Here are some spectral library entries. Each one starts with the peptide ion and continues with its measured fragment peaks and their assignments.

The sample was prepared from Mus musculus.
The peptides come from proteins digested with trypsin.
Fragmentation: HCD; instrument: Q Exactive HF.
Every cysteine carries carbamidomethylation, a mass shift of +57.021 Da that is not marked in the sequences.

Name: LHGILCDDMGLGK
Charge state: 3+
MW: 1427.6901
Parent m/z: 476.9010
mz:120.081 ab:21; mz:129.102 ab:32 y1-18; mz:130.065 ab:7; mz:130.086 ab:23 y1-17; mz:133.042 ab:8 immonium C(cam); mz:136.075 ab:100; mz:143.117 ab:6; mz:147.112 ab:29 y1;
mz:154.097 ab:5; mz:158.092 ab:6; mz:159.091 ab:7; mz:172.115 ab:8; mz:173.128 ab:16; mz:175.118 ab:20; mz:178.085 ab:6; mz:182.092 ab:6;
mz:186.123 ab:5 y2-18; mz:201.123 ab:25; mz:204.134 ab:17 y2; mz:217.136 ab:9; mz:223.107 ab:9; mz:229.118 ab:6; mz:249.159 ab:13; mz:251.148 ab:11 b2;
mz:259.139 ab:13; mz:277.155 ab:9; mz:308.170 ab:17 b3; mz:310.174 ab:13; mz:357.248 ab:8; mz:364.187 ab:9; mz:374.239 ab:10 y4; mz:393.259 ab:5 a4;
mz:410.201 ab:8; mz:421.253 ab:10 b4; mz:505.284 ab:6; mz:534.338 ab:6 b5; mz:587.325 ab:5; mz:588.329 ab:5; mz:596.277 ab:8; mz:788.444 ab:8
Probability: 99%